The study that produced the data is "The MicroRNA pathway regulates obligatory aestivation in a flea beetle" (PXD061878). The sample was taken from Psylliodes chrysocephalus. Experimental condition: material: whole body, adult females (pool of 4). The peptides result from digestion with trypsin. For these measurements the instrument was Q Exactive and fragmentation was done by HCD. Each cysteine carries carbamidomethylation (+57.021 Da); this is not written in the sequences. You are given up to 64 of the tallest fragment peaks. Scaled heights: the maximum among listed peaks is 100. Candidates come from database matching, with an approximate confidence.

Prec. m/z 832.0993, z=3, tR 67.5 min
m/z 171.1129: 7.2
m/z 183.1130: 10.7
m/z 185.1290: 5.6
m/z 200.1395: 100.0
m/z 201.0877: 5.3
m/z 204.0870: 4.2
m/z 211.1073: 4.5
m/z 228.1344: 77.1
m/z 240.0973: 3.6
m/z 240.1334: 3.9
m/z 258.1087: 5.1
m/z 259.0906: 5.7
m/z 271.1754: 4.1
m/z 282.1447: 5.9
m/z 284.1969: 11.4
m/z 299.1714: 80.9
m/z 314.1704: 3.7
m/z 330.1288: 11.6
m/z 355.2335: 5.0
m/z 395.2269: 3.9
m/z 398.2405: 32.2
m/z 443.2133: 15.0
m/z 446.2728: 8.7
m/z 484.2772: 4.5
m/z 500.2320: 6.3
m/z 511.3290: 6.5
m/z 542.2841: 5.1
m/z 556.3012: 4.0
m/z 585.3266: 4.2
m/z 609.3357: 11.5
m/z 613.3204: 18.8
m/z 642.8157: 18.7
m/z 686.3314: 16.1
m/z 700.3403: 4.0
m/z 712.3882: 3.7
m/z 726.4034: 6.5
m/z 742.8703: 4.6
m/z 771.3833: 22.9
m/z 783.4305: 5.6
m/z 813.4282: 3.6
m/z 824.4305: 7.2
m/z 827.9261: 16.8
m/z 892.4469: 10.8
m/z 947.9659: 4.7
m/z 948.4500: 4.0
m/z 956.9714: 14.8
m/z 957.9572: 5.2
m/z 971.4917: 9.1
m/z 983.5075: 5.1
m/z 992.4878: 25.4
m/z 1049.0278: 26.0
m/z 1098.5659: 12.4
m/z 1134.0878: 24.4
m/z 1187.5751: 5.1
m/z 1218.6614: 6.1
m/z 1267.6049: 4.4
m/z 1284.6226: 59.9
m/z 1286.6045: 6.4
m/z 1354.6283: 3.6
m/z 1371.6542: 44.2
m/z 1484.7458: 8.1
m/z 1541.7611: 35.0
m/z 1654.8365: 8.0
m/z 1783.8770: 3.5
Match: NIAVLAEEIGLSPSEFSQYGNKK 99%
Calculated monoisotopic mass: 2493.2751 Da | Protein match: C-1-tetrahydrofolate synthase, cytoplasmic (PSYICH_LOCUS15104, A0A9P0GLG2) | Residues: 360-382 | Neutral mass: 2493.276 Da | Residues the ladder does not order: N1-I2, S14-E15, S17-Q18, G20-K23
Peak labels:
m/z 171.1129: 7.2 (int. AV)
m/z 183.1130: 10.7 (?)
m/z 185.1290: 5.6 (int. IA)
m/z 200.1395: 100.0 (a2)
m/z 201.0877: 5.3 (int. AE)
m/z 204.0870: 4.2 (?)
m/z 211.1073: 4.5 (b2-NH3)
m/z 228.1344: 77.1 (b2)
m/z 240.0973: 3.6 (?)
m/z 240.1334: 3.9 (?)
m/z 258.1087: 5.1 (?)
m/z 259.0906: 5.7 (int. EE)
m/z 271.1754: 4.1 (a3)
m/z 282.1447: 5.9 (b3-NH3)
m/z 284.1969: 11.4 (int. IAV)
m/z 299.1714: 80.9 (b3)
m/z 314.1704: 3.7 (int. LAE)
m/z 330.1288: 11.6 (int. AEE)
m/z 355.2335: 5.0 (int. AVLA)
m/z 395.2269: 3.9 (?)
m/z 398.2405: 32.2 (b4)
m/z 443.2133: 15.0 (int. LAEE)
m/z 446.2728: 8.7 (y4)
m/z 484.2772: 4.5 (?)
m/z 500.2320: 6.3 (?)
m/z 511.3290: 6.5 (b5)
m/z 542.2841: 5.1 (?)
m/z 556.3012: 4.0 (?)
m/z 585.3266: 4.2 (?)
m/z 609.3357: 11.5 (y5)
m/z 613.3204: 18.8 (?)
m/z 642.8157: 18.7 (y11(2+))
m/z 686.3314: 16.1 (y12(2+))
m/z 700.3403: 4.0 (?)
m/z 712.3882: 3.7 (?)
m/z 726.4034: 6.5 (?)
m/z 742.8703: 4.6 (y13(2+))
m/z 771.3833: 22.9 (y14(2+))
m/z 783.4305: 5.6 (?)
m/z 813.4282: 3.6 (?)
m/z 824.4305: 7.2 (y7)
m/z 827.9261: 16.8 (y15(2+))
m/z 892.4469: 10.8 (y16(2+))
m/z 947.9659: 4.7 (y17-H2O(2+))
m/z 948.4500: 4.0 (y17-NH3(2+))
m/z 956.9714: 14.8 (y17(2+))
m/z 957.9572: 5.2 (?)
m/z 971.4917: 9.1 (y8)
m/z 983.5075: 5.1 (?)
m/z 992.4878: 25.4 (y18(2+))
m/z 1049.0278: 26.0 (y19(2+))
m/z 1098.5659: 12.4 (y20(2+))
m/z 1134.0878: 24.4 (y21(2+))
m/z 1187.5751: 5.1 (y10)
m/z 1218.6614: 6.1 (?)
m/z 1267.6049: 4.4 (y11-NH3)
m/z 1284.6226: 59.9 (y11)
m/z 1286.6045: 6.4 (?)
m/z 1354.6283: 3.6 (y12-NH3)
m/z 1371.6542: 44.2 (y12)
m/z 1484.7458: 8.1 (y13)
m/z 1541.7611: 35.0 (y14)
m/z 1654.8365: 8.0 (y15)
m/z 1783.8770: 3.5 (y16)